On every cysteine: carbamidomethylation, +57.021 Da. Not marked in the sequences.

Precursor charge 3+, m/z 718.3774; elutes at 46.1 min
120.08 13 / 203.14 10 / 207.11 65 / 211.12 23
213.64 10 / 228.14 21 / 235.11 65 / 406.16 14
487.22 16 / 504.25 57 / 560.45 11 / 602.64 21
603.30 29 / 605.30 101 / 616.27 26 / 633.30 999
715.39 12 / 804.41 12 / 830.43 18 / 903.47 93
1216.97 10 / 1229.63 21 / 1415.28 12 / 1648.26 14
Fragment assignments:
120.08	F immonium
207.11	a(2)
235.11	b(2)
602.64	y(15)+++
804.41	y(13)++
830.43	y(7)
903.47	y(15)++
1229.63	y(10)
Best match: SFLPTLHQHYVDEIIANR (confidence 90%)
Monoisotopic mass: 2152.1065 Da
Backbone bonds with an ion: 5 of 17
Neutral mass: 2152.110 Da
Residues the ladder does not order: S1-F2, P4-T5, L6-Q8, H9-V11, D12-R18

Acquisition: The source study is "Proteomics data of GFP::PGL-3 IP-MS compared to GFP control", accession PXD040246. Derived from Caenorhabditis elegans. Recorded for this sample: material: embryos; treatment: heat stress (26 °C); extract: GFP-Trap immunoprecipitation. The proteins had been digested by trypsin. Tandem mass spectra were obtained on Orbitrap Exploris 480 by means of HCD fragmentation.